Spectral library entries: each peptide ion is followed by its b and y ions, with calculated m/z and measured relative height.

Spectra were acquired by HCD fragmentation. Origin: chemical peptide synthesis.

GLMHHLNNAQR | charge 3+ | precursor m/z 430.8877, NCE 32
171.113   27 b2
175.119   45 y1
288.639   3 b5^2
303.178   20 y2
345.181   3 b6^2
374.215   30 y3
402.203   9 b7^2
426.725   89 y7^2
439.212   8 b4
459.224   5 b8^2
488.258   49 y4
495.255   64 y8^2
560.775   33 y9^2
576.271   28 b5
602.300   84 y5
689.355   6 b6
715.385   93 y6
852.443   100 y7
917.441   2 b8
989.502   2 y8

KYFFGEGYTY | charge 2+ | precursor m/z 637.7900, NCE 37
182.081   100 y1
283.129   52 y2
292.166   6 b2
386.687   1 b6^2
439.234   13 b3
586.302   8 b4
643.324   7 b5
689.278   1 y6
772.366   8 b6
829.388   20 b7
992.451   10 b8
1093.499   1 b9

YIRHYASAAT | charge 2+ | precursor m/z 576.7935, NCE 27
120.066   8 y1
191.103   11 y2
262.140   1 y3
277.155   1 b2
349.172   2 y4
367.193   5 b5^2
402.711   18 b6^2
420.209   1 y5
433.256   3 b3
438.720   1 y8^2
446.227   40 b7^2
481.746   100 b8^2
495.262   1 y9^2
517.264   96 b9^2
570.315   6 b4
583.272   1 y6
720.331   1 y7
733.378   5 b5
804.415   10 b6
876.432   3 y8
891.447   5 b7
962.484   11 b8
989.516   1 y9
1033.521   6 b9

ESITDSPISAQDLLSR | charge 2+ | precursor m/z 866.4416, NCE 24
175.119   25 y1
217.082   15 b2
262.151   15 y2
330.166   18 b3
375.235   11 y3
431.214   11 b4
546.241   10 b5
550.309   23 y10^2
593.825   8 y11^2
603.346   9 y5
633.273   22 b6
701.862   10 y13^2
731.405   19 y6
758.404   21 y14^2
802.442   64 y7
843.409   9 b8
889.474   51 y8
1099.611   100 y10
1186.643   43 y11
1301.670   24 y12
1402.717   39 y13

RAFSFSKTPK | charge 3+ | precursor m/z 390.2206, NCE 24
147.113   22 y1
228.146   6 b2
237.158   3 y4^2
244.166   27 y2
280.674   21 y5^2
345.213   21 y3
354.208   11 y6^2
375.214   32 b3
397.724   5 y7^2
462.246   100 b4
463.248   42 b8^2
473.308   18 y4
511.775   22 b9^2
560.340   71 y5
609.314   38 b5
696.346   17 b6
707.409   16 y6
794.441   4 y7
824.441   7 b7
925.489   3 b8

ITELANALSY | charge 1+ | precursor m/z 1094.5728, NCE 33
182.081   3 y1
215.139   24 b2
269.113   10 y2
344.182   100 b3
382.197   10 y3
457.266   29 b4
528.303   23 b5
642.346   22 b6
713.383   76 b7
826.467   5 b8
913.499   1 b9

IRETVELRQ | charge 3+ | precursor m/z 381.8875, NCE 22
147.076   2 y1
200.121   1 b3^2
208.634   2 y3^2
250.645   7 b4^2
270.192   2 b2
273.156   2 y4^2
300.179   3 b5^2
303.178   9 y2
322.690   2 y5^2
364.701   2 b6^2
399.235   6 b3
416.262   43 y3
499.293   5 b8^2
500.283   73 b4
515.786   5 y8^2
545.304   100 y4
599.351   26 b5
644.373   4 y5
728.394   6 b6

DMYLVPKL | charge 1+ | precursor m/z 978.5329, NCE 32
247.075   22 b2
260.197   12 y2
357.250   66 y3
410.138   100 b3
456.318   8 y4
523.222   37 b4
569.402   1 y5
622.291   5 b5
732.465   1 y6

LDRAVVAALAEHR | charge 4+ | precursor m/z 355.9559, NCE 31
156.593   3 y2^2
175.119   24 y1
193.113   3 b3^2
221.114   1 y3^2
228.632   3 b4^2
229.118   1 b2
256.632   12 y4^2
278.166   2 b5^2
289.500   1 y8^3
312.178   53 y2
313.174   36 y5^2
327.700   1 b6^2
348.693   16 y6^2
363.219   1 b7^2
384.212   14 y7^2
385.219   23 b3
398.737   1 b8^2
433.746   2 y8^2
436.577   1 y12^3
441.220   33 y3
455.279   1 b9^2
456.257   27 b4
512.258   100 y4
555.319   47 b11^2
555.325   47 b5
625.342   34 y5
654.393   6 b6
696.379   20 y6
725.430   3 b7
767.416   9 y7
796.468   4 b8
866.484   1 y8
909.552   1 b9

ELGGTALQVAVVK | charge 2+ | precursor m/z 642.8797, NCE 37
147.113   74 y1
243.134   30 b2
246.181   98 y2
300.155   3 b3
345.250   49 y3
357.177   2 b4
378.753   4 y7^2
416.287   100 y4
458.225   3 b5
515.355   68 y5
529.262   4 b6
643.414   75 y6
756.498   83 y7
770.404   2 b8
827.535   55 y8
928.583   15 y9
985.604   14 y10
1042.625   62 y11

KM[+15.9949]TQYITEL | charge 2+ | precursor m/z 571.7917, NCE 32
132.102   60 y1
261.145   13 y2
276.138   11 b2
334.657   3 b5^2
362.192   21 y3
441.723   20 b7^2
505.244   42 b4
506.244   15 b8^2
668.307   100 b5
781.391   44 b6
882.439   26 b7
1011.482   12 b8

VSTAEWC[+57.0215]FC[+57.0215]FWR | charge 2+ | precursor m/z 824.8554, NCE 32
175.119   22 y1
187.108   11 b2
288.155   2 b3
359.193   2 b4
361.198   13 y2
488.235   6 b5
508.267   18 y3
581.242   5 y7^2
668.297   29 y4
674.314   2 b6
815.366   45 y5
975.396   96 y6
1161.476   100 y7
1290.518   47 y8
1361.555   26 y9
1462.603   10 y10
1549.635   4 y11